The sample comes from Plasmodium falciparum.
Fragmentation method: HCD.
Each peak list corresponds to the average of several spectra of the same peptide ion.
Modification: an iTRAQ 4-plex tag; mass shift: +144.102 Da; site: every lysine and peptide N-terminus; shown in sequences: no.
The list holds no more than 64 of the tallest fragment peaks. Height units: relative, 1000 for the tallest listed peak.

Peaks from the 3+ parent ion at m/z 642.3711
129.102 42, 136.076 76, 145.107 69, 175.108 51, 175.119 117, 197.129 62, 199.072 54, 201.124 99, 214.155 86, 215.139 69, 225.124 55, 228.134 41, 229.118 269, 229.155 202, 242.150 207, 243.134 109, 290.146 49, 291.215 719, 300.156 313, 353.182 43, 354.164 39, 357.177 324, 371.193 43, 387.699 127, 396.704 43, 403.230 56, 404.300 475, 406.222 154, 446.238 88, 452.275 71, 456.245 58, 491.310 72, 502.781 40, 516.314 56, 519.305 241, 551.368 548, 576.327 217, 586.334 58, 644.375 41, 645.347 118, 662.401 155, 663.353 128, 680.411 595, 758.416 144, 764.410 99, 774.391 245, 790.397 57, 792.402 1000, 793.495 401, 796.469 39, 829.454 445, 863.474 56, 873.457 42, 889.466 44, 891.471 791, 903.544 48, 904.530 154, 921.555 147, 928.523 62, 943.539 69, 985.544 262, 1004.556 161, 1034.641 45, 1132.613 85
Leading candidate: FNIGSEVIQIEFLK, probability 0.99
Mods: only the fixed ones; Monoisotopic mass: 1924.0913 Da; Explained intensity: 72%; Cleavages seen: 12 of 13; Order not fixed by the main ion series: F1-N2
Marked peaks: 291.215 y1 | 404.300 y2 | 551.368 y3 | 680.411 y4 | 793.495 y5 | 921.555 y6 | 1034.641 y7 | 406.222 b2 | 519.305 b3 | 576.327 b4 | 663.353 b5 | 792.402 b6 | 891.471 b7 | 1004.556 b8 | 1132.613 b9 | 662.401 y4-H2O | 903.544 y6-H2O | 904.530 y6-NH3 | 452.275 y6-H2O^2+ | 645.347 b5-H2O | 774.391 b6-H2O | 873.457 b7-H2O | 491.310 a3 | 764.410 a6 | 863.474 a7 | 201.124 internal EV-CO | 214.155 internal IQ-CO | 215.139 internal IE-CO | 225.124 internal IE-H2O | 228.134 internal NI | 229.118 internal EV | 242.150 internal IQ | 243.134 internal IE | 353.182 internal QIE-H2O | 371.193 internal QIE | 145.107 whole tag